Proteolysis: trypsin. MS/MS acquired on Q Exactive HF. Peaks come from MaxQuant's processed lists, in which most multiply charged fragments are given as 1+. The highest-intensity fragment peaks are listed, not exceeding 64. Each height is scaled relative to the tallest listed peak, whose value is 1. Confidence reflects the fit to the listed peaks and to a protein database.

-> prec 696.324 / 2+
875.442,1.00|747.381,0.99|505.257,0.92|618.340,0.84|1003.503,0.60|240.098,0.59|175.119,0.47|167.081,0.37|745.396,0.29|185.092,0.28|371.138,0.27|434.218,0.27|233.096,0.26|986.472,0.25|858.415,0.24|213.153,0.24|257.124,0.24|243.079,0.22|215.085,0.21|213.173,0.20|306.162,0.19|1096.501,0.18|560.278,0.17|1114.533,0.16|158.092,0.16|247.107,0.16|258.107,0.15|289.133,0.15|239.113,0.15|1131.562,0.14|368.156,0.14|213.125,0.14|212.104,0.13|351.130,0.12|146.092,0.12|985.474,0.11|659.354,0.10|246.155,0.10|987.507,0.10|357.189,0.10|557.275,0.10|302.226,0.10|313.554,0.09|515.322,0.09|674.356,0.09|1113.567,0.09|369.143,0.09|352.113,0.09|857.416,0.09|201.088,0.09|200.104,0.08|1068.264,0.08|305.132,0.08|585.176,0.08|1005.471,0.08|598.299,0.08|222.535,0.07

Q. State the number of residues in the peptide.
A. 11 residues long.

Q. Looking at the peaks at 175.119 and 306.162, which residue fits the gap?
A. They sit 131.043 apart, and that matches methionine (M) (residue mass 131.040).

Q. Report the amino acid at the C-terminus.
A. Residue: arginine (R).

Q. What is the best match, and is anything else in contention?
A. EMQQQELAQMR
Conf.: 99%

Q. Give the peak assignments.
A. y1+ (175.119), y2+ (306.162), y3+ (434.218), y4+ (505.257), y5+ (618.340), y6+ (747.381), y7+ (875.442), y8+ (1003.503), y9+ (1131.562), y1-NH3+ (158.092), y2-NH3+ (289.133), y7-NH3+ (858.415), y8-NH3+ (986.472), y9-NH3+ (1114.533), y9-H2O++ (557.275), b2-H2O+ (243.079), b3-H2O+ (371.138), a2+ (233.096), int AQ (200.104), int QE-H2O (240.098), int QQ (257.124), int QE (258.107)